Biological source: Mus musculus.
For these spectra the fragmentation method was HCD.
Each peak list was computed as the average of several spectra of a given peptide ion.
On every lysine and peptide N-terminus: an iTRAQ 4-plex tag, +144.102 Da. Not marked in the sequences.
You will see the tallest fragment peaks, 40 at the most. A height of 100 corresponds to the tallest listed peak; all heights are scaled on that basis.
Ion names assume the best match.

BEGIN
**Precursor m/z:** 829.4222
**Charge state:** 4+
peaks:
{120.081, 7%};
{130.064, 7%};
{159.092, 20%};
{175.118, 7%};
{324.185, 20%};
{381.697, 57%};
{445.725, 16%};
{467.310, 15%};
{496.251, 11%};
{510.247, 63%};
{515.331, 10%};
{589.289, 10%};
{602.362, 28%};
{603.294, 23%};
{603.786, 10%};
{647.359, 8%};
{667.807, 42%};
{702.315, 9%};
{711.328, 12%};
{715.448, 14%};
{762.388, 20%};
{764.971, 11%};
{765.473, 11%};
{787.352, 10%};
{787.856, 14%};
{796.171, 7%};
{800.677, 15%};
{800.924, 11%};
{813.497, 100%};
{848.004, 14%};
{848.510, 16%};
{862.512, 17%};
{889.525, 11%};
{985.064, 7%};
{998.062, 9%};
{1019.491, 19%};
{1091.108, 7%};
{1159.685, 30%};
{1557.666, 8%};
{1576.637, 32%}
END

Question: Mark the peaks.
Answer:
175.118 → y1
515.331 → y5
602.362 → y6
715.448 → y7
862.512 → y8
1159.685 → y11
764.971 → y13^2
813.497 → y14^2
647.359 → b3
324.185 → b3^2
762.388 → b4
381.697 → b4^2
445.725 → b5^2
1019.491 → b6
510.247 → b6^2
603.294 → b7^2
667.807 → b8^2
711.328 → b9^2
848.004 → y15-98^2
702.315 → b9-18^2
467.310 → internal PPK
120.081 → Imm-F
159.092 → Imm-W
603.786 → b7^2 isotope
765.473 → y13^2 isotope
848.510 → y15-98^2 isotope

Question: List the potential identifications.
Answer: DKDDQEWESTS[+79.9663]PPKPTVFISGVIAR
Certainty: 0.95
Alternatives: none in contention

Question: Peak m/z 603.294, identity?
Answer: What appears at m/z 603.294 is b7^2, namely the first 7 residues (DKDDQEW), charge 2+.

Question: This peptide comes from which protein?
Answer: Death-associated protein 1 (Dap, Q91XC8), residues 41 to 65.

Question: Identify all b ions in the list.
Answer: b3, b4, b5, b6, b7, b8 and b9.

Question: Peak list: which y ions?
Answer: y1, y5, y6, y7, y8, y11, y13 and y14.